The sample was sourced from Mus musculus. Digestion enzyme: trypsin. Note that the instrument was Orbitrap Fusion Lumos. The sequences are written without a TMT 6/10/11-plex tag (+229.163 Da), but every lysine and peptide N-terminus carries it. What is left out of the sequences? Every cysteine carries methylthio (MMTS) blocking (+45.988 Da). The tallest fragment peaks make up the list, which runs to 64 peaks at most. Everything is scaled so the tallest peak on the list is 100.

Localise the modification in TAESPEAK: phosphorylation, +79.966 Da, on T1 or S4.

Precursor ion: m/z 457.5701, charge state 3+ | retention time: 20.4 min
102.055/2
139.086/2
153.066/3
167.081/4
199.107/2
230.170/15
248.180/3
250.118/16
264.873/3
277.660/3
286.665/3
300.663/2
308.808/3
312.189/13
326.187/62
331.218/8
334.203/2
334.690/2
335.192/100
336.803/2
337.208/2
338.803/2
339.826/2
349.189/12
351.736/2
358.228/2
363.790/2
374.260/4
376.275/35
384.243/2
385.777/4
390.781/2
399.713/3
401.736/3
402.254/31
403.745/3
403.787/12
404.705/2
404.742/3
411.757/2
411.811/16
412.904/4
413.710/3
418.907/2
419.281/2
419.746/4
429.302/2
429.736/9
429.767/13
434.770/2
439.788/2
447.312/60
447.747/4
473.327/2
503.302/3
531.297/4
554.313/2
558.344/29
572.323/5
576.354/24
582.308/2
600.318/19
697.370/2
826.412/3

b1 at 331.218, b2 at 402.254 and b3 at 531.297: consistent with S4, not with T1. Assigned site S4: TAES(+79.97)PEAK.

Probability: 99%
Ion assignments: 376.28 (y1), 447.31 (y2), 576.35 (y3), 337.21 (y4^2), 331.22 (b1), 402.25 (b2), 531.30 (b3), 429.30 (y2-H2O), 558.34 (y3-H2O), 384.24 (b2-H2O), 600.32 (b4-H3PO4), 697.37 (b5-H3PO4), 826.41 (b6-H3PO4), 374.26 (a2), 503.30 (a3), 102.06 (immonium E), 230.17 (intact tag)